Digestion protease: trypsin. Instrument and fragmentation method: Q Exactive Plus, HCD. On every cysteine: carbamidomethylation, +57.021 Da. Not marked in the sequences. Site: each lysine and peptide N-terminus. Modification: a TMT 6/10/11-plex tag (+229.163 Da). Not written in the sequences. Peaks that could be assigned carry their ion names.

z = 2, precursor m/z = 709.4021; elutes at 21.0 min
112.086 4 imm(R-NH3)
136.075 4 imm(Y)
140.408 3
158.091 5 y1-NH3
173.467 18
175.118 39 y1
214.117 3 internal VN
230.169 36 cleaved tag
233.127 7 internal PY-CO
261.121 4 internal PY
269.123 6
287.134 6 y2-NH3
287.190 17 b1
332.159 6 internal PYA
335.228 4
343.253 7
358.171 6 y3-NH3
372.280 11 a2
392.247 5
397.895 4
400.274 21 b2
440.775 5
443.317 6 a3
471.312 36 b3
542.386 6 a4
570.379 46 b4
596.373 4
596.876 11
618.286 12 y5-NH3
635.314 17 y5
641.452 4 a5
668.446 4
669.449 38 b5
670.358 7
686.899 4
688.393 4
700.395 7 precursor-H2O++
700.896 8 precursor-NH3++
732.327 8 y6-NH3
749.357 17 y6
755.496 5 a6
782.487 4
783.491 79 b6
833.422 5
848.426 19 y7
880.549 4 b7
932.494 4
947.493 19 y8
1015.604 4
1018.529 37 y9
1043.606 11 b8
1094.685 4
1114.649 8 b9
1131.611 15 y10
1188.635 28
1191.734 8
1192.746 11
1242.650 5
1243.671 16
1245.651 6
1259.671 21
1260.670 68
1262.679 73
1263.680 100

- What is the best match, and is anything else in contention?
  GLAVVNPYAER
Match confidence: 0.99

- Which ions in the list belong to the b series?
  b1, b2, b3, b4, b5, b6, b7, b8 and b9.